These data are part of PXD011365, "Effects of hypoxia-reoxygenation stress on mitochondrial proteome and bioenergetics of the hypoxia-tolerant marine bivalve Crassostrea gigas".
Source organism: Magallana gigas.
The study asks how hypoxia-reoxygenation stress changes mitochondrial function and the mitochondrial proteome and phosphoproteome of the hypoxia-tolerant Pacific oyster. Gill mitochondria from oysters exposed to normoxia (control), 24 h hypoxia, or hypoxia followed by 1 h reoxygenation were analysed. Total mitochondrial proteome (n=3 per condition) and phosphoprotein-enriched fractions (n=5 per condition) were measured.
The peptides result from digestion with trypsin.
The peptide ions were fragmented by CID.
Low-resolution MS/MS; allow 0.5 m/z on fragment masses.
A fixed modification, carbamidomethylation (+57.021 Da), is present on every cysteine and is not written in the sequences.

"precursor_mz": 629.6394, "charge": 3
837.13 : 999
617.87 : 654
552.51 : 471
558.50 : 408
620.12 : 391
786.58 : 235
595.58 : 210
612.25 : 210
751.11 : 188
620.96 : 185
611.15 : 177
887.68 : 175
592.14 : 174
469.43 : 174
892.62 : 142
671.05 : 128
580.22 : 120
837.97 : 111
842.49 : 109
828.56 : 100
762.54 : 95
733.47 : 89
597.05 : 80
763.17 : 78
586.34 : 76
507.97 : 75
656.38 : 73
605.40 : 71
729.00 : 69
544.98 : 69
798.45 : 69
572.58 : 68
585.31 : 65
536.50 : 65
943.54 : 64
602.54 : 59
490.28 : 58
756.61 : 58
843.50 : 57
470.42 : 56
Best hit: LTTACHDNLQQDTNKK 99%
Modified residues: only the fixed ones | Chemical formula: C76H127N25O29S | Monoisotopic mass: 1885.8952 Da | Bonds covered: 10 of 15 | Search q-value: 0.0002
Peaks accounted for: y4 490.28, y5 605.40, y6 733.47, y9++ 544.98, y10++ 602.54, y11++ 671.05, y12++ 751.11, y13++ 786.58, y14++ 837.13, y14+++ 558.50, y15++ 887.68, y15+++ 592.14